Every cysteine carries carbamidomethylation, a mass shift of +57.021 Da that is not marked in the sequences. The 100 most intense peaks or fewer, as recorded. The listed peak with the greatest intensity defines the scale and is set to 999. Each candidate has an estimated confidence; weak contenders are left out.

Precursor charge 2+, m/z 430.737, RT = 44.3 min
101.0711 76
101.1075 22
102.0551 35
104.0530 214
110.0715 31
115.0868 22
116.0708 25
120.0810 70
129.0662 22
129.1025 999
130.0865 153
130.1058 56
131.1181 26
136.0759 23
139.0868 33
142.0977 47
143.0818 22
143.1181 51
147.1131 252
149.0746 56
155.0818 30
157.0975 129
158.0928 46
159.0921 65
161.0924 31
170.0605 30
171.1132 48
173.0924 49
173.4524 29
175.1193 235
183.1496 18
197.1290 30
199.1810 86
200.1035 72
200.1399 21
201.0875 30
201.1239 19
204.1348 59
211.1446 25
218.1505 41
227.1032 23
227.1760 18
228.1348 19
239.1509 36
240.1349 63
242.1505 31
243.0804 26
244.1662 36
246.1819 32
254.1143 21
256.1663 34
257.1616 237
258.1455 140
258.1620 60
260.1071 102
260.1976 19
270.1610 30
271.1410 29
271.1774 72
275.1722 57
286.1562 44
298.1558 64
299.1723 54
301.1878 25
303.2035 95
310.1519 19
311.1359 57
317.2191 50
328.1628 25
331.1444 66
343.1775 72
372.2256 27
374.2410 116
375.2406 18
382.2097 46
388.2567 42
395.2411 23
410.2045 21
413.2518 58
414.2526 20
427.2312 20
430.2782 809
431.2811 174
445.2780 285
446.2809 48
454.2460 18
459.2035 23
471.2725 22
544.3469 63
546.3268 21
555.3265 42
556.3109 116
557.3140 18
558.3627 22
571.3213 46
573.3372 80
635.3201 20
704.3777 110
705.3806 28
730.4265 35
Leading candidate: GVMQAAGVK
Posterior probability: 99%
Formula: C36H65N11O11S
Cleavages seen: 7 of 8
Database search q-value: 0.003
Neutral mass: 859.459 Da
Order not fixed by the main ion series: G1-V2
What each peak is: imm(Q) (101.07); imm(K) (101.11); imm(M) (104.05); internal AA-CO (115.09); internal AG (129.07); a2 (129.10); y1-NH3 (130.09); a2 isotope (130.11); b2-H2O (139.09); internal AA (143.08); y1 (147.11); b2 (157.10); internal QA (200.10); internal AGV (228.13); y2 (246.18); internal MQ (260.11); internal QAA (271.14); internal AAGV (299.17); y3 (303.20); internal QAAG (328.16); internal MQA (331.14); y4 (374.24); y4 isotope (375.24); y5 (445.28); y5 isotope (446.28); y6-NH3 (556.31); y6-NH3 isotope (557.31); y6 (573.34); y7 (704.38); y7 isotope (705.38)
Probable co-eluting peptide: KWVGIQK, charge 2, m/z 429.76; its peaks: y2 (275.17); y3 (388.26); b3 (414.25); b4 (471.27); y5 (544.35); y6 (730.43)

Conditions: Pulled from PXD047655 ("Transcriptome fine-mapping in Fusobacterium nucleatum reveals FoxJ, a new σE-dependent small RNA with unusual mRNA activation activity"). The sample analysed here came from Fusobacterium nucleatum subsp. nucleatum ATCC 23726. Recorded for this sample: strain: ATCC 23726; material: cells; genome: NZ_CP028109.1. Digested with trypsin. The peptide ions were fragmented by HCD; the mass spectrometer was Orbitrap Fusion.